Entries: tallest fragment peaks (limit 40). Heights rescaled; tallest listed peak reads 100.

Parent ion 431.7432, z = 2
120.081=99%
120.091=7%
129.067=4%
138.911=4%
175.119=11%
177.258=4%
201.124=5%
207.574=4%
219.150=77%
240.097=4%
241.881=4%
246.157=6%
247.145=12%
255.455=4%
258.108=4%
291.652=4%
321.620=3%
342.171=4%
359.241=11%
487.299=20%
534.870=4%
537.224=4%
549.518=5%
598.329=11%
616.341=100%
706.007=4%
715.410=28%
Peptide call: FVEQLAR
Probability: 0.99
PTMs: none | Calculated mass: 861.4709 Da | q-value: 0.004 | Organism: Hypsibius exemplaris | Neutral mass: 861.472 Da | Residues the ladder does not order: none
Marked peaks: 616.341 = y5 | 120.081 = immonium F | 219.150 = a2 | 715.410 = y6 | 487.299 = y4 | 247.145 = b2 | 598.329 = y5-H2O | 175.119 = y1 | 359.241 = y3 | 246.157 = y2 | 258.108 = int EQ | 240.097 = int EQ-H2O

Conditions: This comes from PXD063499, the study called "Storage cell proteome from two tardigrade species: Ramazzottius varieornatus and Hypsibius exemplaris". Species in the dataset: Ramazzottius varieornatus and Hypsibius exemplaris. Conditions of this sample: material: storage cells; treatment: starved 48 h. Proteolytic enzyme: trypsin. Spectra from Orbitrap Exploris 480, fragmentation method HCD.